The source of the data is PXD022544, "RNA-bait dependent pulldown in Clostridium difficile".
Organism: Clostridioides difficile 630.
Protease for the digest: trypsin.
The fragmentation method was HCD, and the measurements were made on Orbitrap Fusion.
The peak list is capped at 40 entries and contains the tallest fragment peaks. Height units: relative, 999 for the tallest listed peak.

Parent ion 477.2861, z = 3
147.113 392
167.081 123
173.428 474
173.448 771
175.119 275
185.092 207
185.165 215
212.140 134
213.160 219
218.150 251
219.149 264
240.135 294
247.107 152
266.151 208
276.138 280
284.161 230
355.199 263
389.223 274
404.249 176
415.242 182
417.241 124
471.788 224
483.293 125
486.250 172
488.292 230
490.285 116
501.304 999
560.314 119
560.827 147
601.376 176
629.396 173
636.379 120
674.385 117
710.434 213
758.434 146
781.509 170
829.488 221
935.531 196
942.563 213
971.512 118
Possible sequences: {"M(ox)KLVLAEKPSVAK": "99%"}
Modified residues: oxidation on M1
Molecular formula: C64H116N16O18S
Monoisotopic mass: 1428.8374 Da
Precursor mass error: -0.7 ppm
Matched intensity: 57%
Cleavages seen: 10 of 12
Precursor neutral mass: 1428.836 Da
Marked peaks:
m/z 147.113: y1
m/z 167.081: internal PS-H2O
m/z 185.092: internal PS
m/z 185.165: internal LV-CO
m/z 212.140: b2-CH4SO
m/z 213.160: internal LV
m/z 218.150: y2
m/z 266.151: internal PSV-H2O
m/z 276.138: b2
m/z 284.161: internal PSV
m/z 355.199: internal EKP
m/z 389.223: b3
m/z 404.249: y4
m/z 415.242: y8²⁺
m/z 471.788: y9²⁺
m/z 483.293: y5-H2O
m/z 488.292: b4
m/z 501.304: y5
m/z 601.376: b5
m/z 629.396: y6
m/z 758.434: y7
m/z 942.563: y9